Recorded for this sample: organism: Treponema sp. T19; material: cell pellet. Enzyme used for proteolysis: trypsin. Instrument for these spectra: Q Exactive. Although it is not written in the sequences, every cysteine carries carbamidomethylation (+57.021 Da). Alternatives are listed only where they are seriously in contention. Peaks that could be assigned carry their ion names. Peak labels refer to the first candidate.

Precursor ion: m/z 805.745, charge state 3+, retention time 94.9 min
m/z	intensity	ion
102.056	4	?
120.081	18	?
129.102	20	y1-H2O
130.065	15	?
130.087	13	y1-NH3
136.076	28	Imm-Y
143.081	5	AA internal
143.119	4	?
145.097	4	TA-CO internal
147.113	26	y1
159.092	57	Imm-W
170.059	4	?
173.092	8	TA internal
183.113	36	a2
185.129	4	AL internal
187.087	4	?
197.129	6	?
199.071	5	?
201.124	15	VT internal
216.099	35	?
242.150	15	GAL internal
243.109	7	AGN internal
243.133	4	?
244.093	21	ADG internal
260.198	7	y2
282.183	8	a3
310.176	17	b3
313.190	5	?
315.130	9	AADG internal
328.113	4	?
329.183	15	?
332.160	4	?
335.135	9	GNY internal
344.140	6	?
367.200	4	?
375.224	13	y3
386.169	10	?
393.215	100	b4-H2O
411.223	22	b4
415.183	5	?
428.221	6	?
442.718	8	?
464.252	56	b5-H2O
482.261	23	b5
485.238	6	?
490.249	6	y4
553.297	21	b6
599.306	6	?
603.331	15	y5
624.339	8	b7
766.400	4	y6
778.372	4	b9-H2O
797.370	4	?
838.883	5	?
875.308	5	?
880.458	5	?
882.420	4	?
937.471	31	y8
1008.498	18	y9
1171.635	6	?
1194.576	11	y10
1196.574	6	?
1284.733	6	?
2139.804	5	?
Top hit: [Gln->pyro-Glu]-QVVTAAADGALAGIWAGNYIDDIK
Confidence: firm
Intensity explained: 74%
Backbone bonds with an ion: 14 of 23
Neutral mass: 2414.213 Da